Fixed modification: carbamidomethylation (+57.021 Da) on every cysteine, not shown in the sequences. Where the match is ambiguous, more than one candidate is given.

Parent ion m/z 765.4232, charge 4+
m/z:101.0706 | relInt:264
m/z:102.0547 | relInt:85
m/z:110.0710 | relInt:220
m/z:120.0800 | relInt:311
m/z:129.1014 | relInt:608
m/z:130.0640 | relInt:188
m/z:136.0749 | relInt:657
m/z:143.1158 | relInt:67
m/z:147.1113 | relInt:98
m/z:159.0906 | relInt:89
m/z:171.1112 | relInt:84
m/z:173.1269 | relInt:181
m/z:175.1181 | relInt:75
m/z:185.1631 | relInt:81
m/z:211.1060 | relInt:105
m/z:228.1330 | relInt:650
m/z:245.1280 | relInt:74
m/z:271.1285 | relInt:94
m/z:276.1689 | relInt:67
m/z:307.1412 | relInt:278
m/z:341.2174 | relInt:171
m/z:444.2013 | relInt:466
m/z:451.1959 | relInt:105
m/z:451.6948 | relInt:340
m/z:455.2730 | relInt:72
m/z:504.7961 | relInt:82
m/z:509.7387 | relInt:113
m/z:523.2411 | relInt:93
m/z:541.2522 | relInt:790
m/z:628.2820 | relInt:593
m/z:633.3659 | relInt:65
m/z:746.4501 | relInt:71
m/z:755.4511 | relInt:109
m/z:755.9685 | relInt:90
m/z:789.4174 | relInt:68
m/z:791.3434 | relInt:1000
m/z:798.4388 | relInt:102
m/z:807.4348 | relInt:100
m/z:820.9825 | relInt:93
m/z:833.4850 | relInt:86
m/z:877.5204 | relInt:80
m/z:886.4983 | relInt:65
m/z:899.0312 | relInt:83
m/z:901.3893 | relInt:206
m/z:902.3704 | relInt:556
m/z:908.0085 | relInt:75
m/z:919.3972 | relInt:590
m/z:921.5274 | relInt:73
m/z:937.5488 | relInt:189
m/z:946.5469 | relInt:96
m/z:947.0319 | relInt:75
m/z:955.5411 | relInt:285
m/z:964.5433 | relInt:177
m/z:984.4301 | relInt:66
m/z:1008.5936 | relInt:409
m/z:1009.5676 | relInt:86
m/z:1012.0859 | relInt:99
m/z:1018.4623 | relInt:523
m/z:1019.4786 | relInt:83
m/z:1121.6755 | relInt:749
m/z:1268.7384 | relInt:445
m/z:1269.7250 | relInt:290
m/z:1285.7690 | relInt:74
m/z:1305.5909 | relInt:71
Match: LNLVQRNVAIFKLMISSIVQYSPHCK
Assignment confidence: 0.99
Other contenders: -
Calculated monoisotopic mass: 3057.6620 Da | Share of listed intensity explained: 83% | Backbone bonds with an ion: 18 of 25 | Source protein: L-lactate dehydrogenase A-like 6B (LDHAL6B, Q9BYZ2) | Location: 156-181 | Precursor neutral mass: 3057.664 Da | Order not fixed by the main ion series: L1-N2, V4-V8, K12-L13
Peak identities: 791.34 = y6, 541.25 = y4, 1121.68 = b10, 136.07 = Y immonium, 228.13 = b2, 129.10 = y1-H2O, 628.28 = y5, 919.40 = y7, 902.37 = y7-NH3, 1018.46 = y8, 444.20 = y3, 1268.74 = b11, 1008.59 = b9, 451.69 = y7-NH3(2+), 120.08 = F immonium, 955.54 = b17-H2O(2+), 307.14 = y2, 101.07 = Q immonium, 110.07 = H immonium, 901.39 = y7-H2O, 937.55 = b8, 964.54 = b17(2+), 341.22 = b3, 509.74 = y8(2+), 755.45 = b13(2+), 451.20 = y7-H2O(2+), 211.11 = b2-NH3, 1012.09 = b18-H2O(2+), 147.11 = y1, 271.13 = y4(2+), 523.24 = y4-H2O, 820.98 = b14(2+), 171.11 = VA internal, 504.80 = b9(2+), 877.52 = b15(2+), 245.13 = LM internal, 746.45 = b13-H2O(2+), 143.12 = VA-CO internal, 276.17 = FK internal

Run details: Material from Homo sapiens was analysed. Recorded for this sample: material: ejaculated spermatozoa. For digestion, trypsin was used. Dissociation method: HCD.